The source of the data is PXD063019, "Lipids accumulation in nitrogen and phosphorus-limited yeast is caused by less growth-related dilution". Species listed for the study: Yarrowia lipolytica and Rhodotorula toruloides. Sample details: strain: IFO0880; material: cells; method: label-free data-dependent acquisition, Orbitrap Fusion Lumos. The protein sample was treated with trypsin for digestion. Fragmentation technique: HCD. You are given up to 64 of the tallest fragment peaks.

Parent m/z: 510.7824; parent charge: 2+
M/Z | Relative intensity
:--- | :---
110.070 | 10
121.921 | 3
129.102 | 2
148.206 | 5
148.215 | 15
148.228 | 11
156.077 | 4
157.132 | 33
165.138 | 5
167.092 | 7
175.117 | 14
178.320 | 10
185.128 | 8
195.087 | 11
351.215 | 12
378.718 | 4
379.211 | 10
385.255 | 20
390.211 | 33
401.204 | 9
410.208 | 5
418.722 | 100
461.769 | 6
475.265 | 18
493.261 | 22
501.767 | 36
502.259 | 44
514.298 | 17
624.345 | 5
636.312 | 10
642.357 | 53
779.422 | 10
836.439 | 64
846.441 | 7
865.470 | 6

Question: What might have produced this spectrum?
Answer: AIGHQEPLR (0.99)

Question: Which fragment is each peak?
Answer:
ion	m/z
y1	175.117
y3	385.255
y4	514.298
y5	642.357
y6	779.422
y6 2+	390.211
y7	836.439
y7 2+	418.722
y8 2+	475.265
b2	185.128
b4	379.211
b6	636.312
b8	846.441
y5-H2O	624.345
y7-NH3 2+	410.208
a2	157.132
a4	351.215
int(GH-CO)	167.092
int(GH)	195.087
imm H	110.070

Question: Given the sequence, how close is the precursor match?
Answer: theoretical_mz=510.7829; error=-1.0 ppm.

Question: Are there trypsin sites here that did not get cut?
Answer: Count: 0.

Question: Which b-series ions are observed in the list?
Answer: b2, b4, b6 and b8.

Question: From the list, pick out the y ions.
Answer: y1, y3, y4, y5, y6, y7 and y8.